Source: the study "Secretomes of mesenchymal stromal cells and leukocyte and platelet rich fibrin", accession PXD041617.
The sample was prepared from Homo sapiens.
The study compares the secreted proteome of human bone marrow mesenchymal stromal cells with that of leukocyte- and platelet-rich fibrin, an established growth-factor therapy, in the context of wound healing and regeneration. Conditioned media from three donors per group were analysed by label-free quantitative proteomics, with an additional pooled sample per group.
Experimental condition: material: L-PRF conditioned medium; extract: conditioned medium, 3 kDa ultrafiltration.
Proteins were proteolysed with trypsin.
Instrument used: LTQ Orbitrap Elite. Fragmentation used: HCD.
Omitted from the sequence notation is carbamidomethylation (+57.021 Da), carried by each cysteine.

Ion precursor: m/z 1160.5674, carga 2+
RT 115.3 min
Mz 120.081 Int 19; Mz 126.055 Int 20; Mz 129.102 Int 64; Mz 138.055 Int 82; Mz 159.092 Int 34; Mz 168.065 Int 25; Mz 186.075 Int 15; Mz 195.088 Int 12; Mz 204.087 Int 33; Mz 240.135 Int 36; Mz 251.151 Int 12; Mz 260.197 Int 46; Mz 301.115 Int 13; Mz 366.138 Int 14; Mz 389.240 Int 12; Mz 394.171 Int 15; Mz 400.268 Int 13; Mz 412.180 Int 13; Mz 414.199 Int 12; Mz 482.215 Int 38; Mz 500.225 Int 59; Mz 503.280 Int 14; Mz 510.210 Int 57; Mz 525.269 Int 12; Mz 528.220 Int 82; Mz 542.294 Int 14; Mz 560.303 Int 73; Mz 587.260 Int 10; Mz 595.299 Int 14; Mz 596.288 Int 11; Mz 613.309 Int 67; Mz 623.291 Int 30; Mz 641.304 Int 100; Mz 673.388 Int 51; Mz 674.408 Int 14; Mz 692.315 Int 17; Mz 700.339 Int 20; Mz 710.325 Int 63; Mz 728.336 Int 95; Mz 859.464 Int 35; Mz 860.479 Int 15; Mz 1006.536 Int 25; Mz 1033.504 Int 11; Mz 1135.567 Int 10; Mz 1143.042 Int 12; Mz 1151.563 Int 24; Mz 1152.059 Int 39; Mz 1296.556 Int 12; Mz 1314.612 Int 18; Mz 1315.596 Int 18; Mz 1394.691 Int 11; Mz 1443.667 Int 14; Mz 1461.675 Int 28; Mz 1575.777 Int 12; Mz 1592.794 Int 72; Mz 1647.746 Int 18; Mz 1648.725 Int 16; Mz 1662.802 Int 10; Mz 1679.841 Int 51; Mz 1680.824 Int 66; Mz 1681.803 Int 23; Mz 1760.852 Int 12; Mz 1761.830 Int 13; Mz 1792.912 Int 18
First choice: EGFGHLSPTGTTEFWLGNEKI
Confidence in the match: secure
Monoisotopic mass: 2319.1172 Da
Precursor error: +1.3 ppm
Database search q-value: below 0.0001
Source protein: Fibrinogen gamma chain (FGG, P02679)
Residues: 239-259
Order not shown by the fragments: E1-H5, P8-T9, G10-T12, K20-I21
Peak labels:
- y2, 260.197
- y3, 389.240
- y4, 503.280
- y5, 560.303
- y6, 673.388
- y7, 859.464
- y8, 1006.536
- y9, 1135.567
- y12, 1394.691
- y14, 1592.794
- y15, 1679.841
- y16, 1792.912
- b5, 528.220
- b6, 641.304
- b7, 728.336
- b14, 1461.675
- b15, 1647.746
- y5-H2O, 542.294
- y14-NH3, 1575.777
- y15-NH3, 1662.802
- b5-H2O, 510.210
- b6-H2O, 623.291
- b7-H2O, 710.325
- b14-H2O, 1443.667
- a5, 500.225
- a6, 613.309
- a7, 700.339
- p-H2O 2+, 1151.563
- p-NH3 2+, 1152.059
- int(GH), 195.088
- int(HL), 251.151
- int(GNE), 301.115
- int(LGNE), 414.199
- imm F, 120.081
- imm W, 159.092